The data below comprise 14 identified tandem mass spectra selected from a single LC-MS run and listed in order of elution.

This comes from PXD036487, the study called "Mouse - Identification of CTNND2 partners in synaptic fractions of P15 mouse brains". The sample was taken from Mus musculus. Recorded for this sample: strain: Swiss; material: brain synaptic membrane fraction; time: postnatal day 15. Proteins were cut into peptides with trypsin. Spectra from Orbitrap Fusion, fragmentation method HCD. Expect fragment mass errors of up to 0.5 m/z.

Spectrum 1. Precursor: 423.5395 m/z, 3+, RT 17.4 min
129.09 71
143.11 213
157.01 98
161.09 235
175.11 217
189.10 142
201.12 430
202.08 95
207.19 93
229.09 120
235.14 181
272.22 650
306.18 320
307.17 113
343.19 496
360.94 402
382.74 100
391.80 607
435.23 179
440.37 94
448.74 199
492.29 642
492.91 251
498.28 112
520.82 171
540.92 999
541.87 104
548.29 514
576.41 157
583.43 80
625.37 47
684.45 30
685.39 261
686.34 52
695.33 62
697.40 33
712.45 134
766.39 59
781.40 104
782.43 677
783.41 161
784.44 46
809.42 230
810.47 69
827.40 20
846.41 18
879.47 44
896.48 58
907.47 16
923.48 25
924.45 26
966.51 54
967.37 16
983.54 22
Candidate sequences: {"VEGSNPHLEMR": "99%"}
Explained peaks: 175.11 y1, 306.18 y2, 435.23 y3, 548.29 y4, 685.39 y5, 343.19 y5^2, 782.43 y6, 391.80 y6^2, 896.48 y7, 448.74 y7^2, 983.54 y8, 492.29 y8^2, 520.82 y9^2, 229.09 b2, 360.94 b7^2, 382.74 y6-H2O^2, 879.47 y7-NH3, 966.51 y8-NH3, 576.41 y10-H2O^2, 235.14 b5-H2O^2, 201.12 a2, 686.34 y5 13C, 783.41 y6 13C, 967.37 y8-NH3 13C

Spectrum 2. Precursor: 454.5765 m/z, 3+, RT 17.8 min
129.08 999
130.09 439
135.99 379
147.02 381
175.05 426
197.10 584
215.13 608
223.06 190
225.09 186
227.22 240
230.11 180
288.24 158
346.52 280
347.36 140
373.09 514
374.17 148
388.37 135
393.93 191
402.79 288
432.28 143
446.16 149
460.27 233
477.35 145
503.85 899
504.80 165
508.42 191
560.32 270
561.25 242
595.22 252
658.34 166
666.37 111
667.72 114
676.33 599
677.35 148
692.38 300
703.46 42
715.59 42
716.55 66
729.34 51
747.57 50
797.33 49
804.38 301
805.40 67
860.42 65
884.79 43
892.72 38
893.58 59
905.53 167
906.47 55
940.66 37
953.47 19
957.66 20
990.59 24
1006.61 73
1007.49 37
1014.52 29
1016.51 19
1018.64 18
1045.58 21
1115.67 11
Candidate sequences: {"ELITTKDTSPEK": "99%"}
Explained peaks: 147.02 y1, 373.09 y3, 460.27 y4, 676.33 y6, 804.38 y7, 402.79 y7^2, 905.53 y8, 1006.61 y9, 503.85 y9^2, 560.32 y10^2, 129.08 y1-H2O, 393.93 y7-H2O^2, 225.09 b2-H2O, 215.13 a2, 374.17 y3 13C, 677.35 y6 13C, 805.40 y7 13C, 906.47 y8 13C, 1007.49 y9 13C

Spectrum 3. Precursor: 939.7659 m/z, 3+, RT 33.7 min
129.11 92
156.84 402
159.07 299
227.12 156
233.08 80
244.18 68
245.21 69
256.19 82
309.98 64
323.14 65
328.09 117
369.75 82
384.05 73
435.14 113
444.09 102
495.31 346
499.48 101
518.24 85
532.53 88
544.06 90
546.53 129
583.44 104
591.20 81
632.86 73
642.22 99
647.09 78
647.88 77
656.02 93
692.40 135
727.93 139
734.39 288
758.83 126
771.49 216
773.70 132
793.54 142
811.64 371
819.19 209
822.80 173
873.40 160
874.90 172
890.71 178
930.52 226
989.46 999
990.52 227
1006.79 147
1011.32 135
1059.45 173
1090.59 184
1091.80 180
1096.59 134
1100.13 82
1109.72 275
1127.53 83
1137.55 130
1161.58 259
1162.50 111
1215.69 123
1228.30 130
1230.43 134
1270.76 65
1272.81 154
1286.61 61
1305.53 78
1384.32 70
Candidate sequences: {"GSEPETPSEKVEGSNGAATPSAPVCGSGSK": "90%"}
Explained peaks: 435.14 y5, 734.39 y8, 989.46 y11, 495.31 y11^2, 1090.59 y12, 1161.58 y13, 773.70 y25^3, 1272.81 y27^2, 1270.76 b12, 793.54 b16^2, 1006.79 b21^2, 129.11 y1-H2O, 1100.13 y24-H2O^2, 256.19 b3-H2O, 990.52 y11 13C, 1162.50 y13 13C

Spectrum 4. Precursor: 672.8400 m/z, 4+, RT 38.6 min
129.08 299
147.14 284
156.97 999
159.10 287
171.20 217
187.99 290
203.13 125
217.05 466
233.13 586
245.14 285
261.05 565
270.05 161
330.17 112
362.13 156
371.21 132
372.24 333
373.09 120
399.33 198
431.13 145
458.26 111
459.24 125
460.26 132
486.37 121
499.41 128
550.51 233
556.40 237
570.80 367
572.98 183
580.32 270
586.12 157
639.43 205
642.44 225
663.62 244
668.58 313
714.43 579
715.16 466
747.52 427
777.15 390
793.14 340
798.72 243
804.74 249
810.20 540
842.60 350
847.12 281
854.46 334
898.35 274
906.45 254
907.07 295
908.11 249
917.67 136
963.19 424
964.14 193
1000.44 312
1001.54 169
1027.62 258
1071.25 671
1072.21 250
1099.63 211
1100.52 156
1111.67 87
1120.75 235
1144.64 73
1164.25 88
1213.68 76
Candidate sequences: {"METSVSEIQVETKDEKGPVAASPQK": "99%"}
Explained peaks: 147.14 y1, 372.24 y3, 459.24 y4, 399.33 y8^2, 854.46 y9, 1111.67 y11, 793.14 y15^2, 842.60 y16^2, 906.45 y17^2, 963.19 y18^2, 1027.62 y19^2, 1071.25 y20^2, 714.43 y20^3, 1120.75 y21^2, 747.52 y21^3, 1164.25 y22^2, 810.20 y23^3, 261.05 b2, 362.13 b3, 129.08 y1-H2O, 431.13 b4-H2O, 233.13 a2, 668.58 parent-H2O^4, 373.09 y3 13C

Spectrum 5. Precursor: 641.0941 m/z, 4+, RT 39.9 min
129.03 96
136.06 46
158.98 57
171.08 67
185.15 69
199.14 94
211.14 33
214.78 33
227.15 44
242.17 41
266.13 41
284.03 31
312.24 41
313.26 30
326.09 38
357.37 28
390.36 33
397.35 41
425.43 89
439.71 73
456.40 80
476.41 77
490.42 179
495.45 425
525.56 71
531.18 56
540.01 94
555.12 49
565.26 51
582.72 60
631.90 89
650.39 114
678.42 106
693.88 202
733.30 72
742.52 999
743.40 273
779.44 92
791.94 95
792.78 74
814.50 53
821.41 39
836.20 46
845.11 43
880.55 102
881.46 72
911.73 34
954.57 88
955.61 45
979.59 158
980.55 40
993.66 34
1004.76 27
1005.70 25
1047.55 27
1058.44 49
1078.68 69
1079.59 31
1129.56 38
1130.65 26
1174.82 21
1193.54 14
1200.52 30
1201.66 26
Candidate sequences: {"TPIIKTPEVVPSVAAEESHRGSEK": "99%"}
Explained peaks: 357.37 y6^2, 1058.44 y9, 1129.56 y10, 1200.52 y11, 650.39 y12^2, 693.88 y13^2, 742.52 y14^2, 495.45 y14^3, 791.94 y15^2, 954.57 y18^2, 199.14 b2, 312.24 b3, 425.43 b4, 880.55 b8, 979.59 b9, 490.42 b9^2, 1078.68 b10, 540.01 b10^2, 631.90 b12^2, 993.66 b19^2, 129.03 y1-H2O, 171.08 a2, 980.55 b9 13C, 1079.59 b10 13C, 1130.65 y10 13C, 1201.66 y11 13C

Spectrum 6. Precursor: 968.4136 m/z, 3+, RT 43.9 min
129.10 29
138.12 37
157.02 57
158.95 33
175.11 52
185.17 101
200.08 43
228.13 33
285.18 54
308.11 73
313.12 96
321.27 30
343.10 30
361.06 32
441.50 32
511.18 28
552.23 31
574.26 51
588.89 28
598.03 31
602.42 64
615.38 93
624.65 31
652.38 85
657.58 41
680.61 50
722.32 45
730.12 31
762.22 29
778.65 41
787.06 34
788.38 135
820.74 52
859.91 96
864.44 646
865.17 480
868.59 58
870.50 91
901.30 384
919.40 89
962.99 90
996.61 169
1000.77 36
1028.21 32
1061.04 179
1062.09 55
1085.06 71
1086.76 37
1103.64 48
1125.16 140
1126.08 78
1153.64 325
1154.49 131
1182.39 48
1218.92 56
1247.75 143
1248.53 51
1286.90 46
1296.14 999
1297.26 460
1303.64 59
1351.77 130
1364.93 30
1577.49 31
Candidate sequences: {"LAQPGMGGAEAEDEEDAEEDEDAAAARR": "99%"}
Explained peaks: 175.11 y1, 615.38 y6, 1103.64 y10, 552.23 y10^2, 1303.64 y12, 652.38 y12^2, 996.61 y18^2, 1061.04 y19^2, 1125.16 y21^2, 1153.64 y22^2, 1218.92 y23^2, 1247.75 y24^2, 1296.14 y25^2, 864.44 y25^3, 185.17 b2, 313.12 b3, 901.30 b18^2, 285.18 a3

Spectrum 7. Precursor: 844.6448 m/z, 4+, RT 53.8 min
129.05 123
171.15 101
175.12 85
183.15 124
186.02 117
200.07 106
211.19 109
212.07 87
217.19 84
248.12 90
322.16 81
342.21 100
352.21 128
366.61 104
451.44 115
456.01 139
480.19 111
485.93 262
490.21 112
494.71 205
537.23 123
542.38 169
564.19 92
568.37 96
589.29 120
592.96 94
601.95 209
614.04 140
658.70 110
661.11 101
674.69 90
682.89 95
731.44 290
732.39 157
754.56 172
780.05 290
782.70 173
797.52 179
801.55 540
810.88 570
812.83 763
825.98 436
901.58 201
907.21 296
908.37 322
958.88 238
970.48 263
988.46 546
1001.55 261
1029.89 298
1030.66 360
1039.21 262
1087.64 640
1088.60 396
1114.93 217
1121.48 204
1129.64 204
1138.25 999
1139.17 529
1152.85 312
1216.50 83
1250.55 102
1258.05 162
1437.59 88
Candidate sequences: {"TSSRPAMIGSLTDGSTETFWESGDEDKNKTK": "90%"}
Explained peaks: 248.12 y2, 490.21 y4, 1121.48 y10, 1250.55 y11, 1001.55 y17^2, 1029.89 y18^2, 1087.64 y19^2, 1138.25 y20^2, 825.98 y22^3, 901.58 b9, 451.44 b9^2, 988.46 b10, 494.71 b10^2, 601.95 b12^2, 129.05 y1-H2O, 171.15 b2-H2O, 731.44 b7 or b15^2, 970.48 b19^2 or b10-H2O

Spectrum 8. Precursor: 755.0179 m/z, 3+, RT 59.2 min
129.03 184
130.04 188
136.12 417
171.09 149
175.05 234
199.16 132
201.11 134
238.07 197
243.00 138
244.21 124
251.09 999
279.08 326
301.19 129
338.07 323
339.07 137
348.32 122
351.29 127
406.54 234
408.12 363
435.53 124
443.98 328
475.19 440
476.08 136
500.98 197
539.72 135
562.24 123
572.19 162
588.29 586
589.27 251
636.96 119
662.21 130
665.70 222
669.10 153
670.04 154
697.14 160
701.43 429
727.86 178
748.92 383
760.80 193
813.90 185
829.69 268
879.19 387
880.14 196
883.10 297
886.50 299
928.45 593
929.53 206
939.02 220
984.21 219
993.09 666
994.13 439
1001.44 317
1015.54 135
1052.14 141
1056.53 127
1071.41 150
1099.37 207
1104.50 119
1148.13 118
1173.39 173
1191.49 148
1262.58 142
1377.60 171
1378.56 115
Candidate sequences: {"DYEVYRDYSADGQLLHYR": "99%"}
Explained peaks: 175.05 y1, 338.07 y2, 475.19 y3, 238.07 y3^2, 588.29 y4, 701.43 y5, 351.29 y5^2, 886.50 y7, 443.98 y7^2, 1001.44 y8, 879.19 y14^2, 928.45 y15^2, 993.09 y16^2, 279.08 b2, 408.12 b3, 1104.50 b8, 1191.49 b9, 1262.58 b10, 1377.60 b11, 697.14 b17^3, 251.09 a2, 662.21 y11^2 or y16^3, 748.92 parent-H2O^3, 136.12 Y immonium, 476.08 y3 13C, 589.27 y4 13C, 1378.56 b11 13C

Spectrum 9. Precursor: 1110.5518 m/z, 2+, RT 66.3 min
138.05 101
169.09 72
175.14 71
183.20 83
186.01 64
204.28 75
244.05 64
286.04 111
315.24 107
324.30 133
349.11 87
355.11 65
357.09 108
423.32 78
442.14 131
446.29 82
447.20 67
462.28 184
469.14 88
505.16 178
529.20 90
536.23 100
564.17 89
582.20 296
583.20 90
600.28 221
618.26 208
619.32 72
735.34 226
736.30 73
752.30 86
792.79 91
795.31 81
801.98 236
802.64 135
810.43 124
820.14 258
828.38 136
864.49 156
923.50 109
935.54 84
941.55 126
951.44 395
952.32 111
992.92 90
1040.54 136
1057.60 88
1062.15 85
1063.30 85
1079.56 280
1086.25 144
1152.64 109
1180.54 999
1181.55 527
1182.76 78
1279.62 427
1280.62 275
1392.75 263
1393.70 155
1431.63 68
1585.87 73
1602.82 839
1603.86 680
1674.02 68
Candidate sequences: {"LGDSSSAPLLVTQSEGTDLSSR": "99%"}
Explained peaks: 175.14 y1, 349.11 y3, 462.28 y4, 735.34 y7, 864.49 y8, 951.44 y9, 1079.56 y10, 1180.54 y11, 1279.62 y12, 1392.75 y13, 1602.82 y15, 801.98 y15^2, 1674.02 y16, 286.04 b3, 618.26 b7, 828.38 b9, 941.55 b10, 1040.54 b11, 244.05 y2-H2O, 1585.87 y15-NH3, 355.11 b4-H2O, 442.14 b5-H2O, 529.20 b6-H2O, 600.28 b7-H2O, 810.43 b9-H2O, 923.50 b10-H2O, 619.32 b7 13C, 736.30 y7 13C, 952.32 y9 13C, 1181.55 y11 13C, 1280.62 y12 13C, 1393.70 y13 13C, 1603.86 y15 13C

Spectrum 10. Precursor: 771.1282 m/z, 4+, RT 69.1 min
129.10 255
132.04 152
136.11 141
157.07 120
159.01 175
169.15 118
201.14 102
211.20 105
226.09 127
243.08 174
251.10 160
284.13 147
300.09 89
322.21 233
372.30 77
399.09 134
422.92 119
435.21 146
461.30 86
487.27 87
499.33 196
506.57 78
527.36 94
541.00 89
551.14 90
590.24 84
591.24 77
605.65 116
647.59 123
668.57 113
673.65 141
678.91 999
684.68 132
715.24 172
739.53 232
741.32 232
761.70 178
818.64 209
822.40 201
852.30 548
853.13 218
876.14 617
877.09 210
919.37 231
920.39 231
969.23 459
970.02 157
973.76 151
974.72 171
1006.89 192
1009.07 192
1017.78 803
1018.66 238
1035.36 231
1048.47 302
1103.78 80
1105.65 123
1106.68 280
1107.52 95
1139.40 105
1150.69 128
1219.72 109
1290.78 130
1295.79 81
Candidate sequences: {"KNPFEESSEPWDSSMNLFSKPIEVRK": "90%"}
Explained peaks: 741.32 y6, 435.21 y7^2, 1103.78 y9, 818.64 y14^2, 876.14 y15^2, 969.23 y16^2, 1017.78 y17^2, 678.91 y17^3, 243.08 b2, 487.27 b4, 919.37 b8, 1048.47 b9, 1219.72 b21^2, 129.10 y1-H2O, 226.09 b2-NH3, 322.21 b3-H2O, 159.01 W immonium

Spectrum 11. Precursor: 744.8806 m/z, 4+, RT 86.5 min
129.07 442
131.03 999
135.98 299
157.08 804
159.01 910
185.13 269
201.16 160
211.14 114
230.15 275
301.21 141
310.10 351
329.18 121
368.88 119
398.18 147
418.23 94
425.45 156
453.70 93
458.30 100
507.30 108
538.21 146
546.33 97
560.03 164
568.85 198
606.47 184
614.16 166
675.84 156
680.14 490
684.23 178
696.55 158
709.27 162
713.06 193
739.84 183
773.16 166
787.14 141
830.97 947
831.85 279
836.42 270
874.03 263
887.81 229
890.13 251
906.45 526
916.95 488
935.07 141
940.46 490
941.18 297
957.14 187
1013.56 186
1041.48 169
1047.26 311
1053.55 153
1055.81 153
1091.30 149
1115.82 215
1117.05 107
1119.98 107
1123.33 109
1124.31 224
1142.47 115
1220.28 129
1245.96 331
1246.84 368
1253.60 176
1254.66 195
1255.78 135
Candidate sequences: {"SAASGIPYHSEVPVSLKEAICEVALDYK": "90%"}
Explained peaks: 310.10 y2, 538.21 y4, 940.46 y8, 1053.55 y9, 1124.31 y10, 1253.60 y11, 1047.26 y19^2, 1115.82 y20^2, 1245.96 y22^2, 830.97 y22^3, 159.01 b2, 230.15 b3, 1220.28 b24^2, 129.07 y1-H2O, 131.03 a2, 135.98 Y immonium

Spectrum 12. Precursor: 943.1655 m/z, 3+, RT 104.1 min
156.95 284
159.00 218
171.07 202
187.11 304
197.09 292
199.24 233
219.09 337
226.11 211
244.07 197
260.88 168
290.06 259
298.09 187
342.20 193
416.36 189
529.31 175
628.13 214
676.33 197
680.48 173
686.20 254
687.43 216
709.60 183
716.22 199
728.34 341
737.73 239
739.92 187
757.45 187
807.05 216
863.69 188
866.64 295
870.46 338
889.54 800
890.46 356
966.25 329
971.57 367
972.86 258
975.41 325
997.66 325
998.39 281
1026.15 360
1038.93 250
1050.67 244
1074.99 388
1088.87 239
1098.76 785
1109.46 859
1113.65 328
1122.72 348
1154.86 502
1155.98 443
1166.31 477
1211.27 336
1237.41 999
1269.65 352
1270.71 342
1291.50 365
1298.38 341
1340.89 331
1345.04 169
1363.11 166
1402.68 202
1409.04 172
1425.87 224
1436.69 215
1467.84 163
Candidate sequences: {"M(+15.99)AATQIDSLCPQVINAALTLAARPQSK": "90%"}
Explained peaks: 686.20 y6, 757.45 y7, 870.46 y8, 971.57 y9, 889.54 y17^2, 997.66 y19^2, 1098.76 y21^2, 1154.86 y22^2, 1269.65 y24^2, 219.09 b2, 290.06 b3, 1050.67 b10, 863.69 b17-H2O^2, 1340.89 y26^2 or y13

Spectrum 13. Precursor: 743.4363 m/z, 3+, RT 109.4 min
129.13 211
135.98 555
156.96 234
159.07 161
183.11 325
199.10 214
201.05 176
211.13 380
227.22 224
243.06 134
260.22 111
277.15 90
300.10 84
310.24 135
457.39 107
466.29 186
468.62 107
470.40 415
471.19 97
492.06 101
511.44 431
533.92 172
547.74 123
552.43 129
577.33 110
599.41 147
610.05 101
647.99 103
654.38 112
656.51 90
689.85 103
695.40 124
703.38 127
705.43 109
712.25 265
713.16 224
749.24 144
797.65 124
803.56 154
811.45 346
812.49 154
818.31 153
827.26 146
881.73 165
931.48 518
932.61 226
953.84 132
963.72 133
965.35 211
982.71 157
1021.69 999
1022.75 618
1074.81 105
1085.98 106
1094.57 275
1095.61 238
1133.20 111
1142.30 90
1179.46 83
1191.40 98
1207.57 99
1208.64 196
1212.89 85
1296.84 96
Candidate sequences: {"ILGKDFEQYLPLVIEPLIK": "99%"}
Explained peaks: 260.22 y2, 470.40 y4, 599.41 y5, 811.45 y7, 1021.69 y9, 511.44 y9^2, 227.22 b2, 803.56 b7, 931.48 b8, 466.29 b8^2, 1094.57 b9, 547.74 b9^2, 1207.57 b10, 129.13 y1-H2O, 695.40 y6-NH3, 199.10 a2, 135.98 Y immonium, 812.49 y7 13C, 932.61 b8 13C, 1022.75 y9 13C, 1095.61 b9 13C

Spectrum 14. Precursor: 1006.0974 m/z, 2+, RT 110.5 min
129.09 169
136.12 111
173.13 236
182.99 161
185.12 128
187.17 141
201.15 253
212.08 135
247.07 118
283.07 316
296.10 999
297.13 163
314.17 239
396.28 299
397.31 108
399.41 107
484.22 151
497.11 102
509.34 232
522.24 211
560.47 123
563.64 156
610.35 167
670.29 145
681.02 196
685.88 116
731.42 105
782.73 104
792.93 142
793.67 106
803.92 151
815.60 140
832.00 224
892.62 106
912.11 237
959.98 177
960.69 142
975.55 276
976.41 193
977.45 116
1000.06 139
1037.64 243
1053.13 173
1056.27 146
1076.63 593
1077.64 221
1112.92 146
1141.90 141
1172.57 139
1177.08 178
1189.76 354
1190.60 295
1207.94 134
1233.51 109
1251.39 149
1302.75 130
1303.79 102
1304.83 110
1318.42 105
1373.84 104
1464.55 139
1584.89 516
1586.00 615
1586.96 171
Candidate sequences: {"VTILPNALITPLISSSMIK": "90%"}
Explained peaks: 975.55 y9, 1076.63 y10, 1189.76 y11, 1302.75 y12, 1373.84 y13, 1584.89 y15, 792.93 y15^2, 201.15 b2, 314.17 b3, 129.09 y1-H2O, 296.10 b3-H2O, 173.13 a2, 610.35 a6, 976.41 y9 13C, 1077.64 y10 13C, 1190.60 y11 13C, 1303.79 y12 13C, 1586.00 y15 13C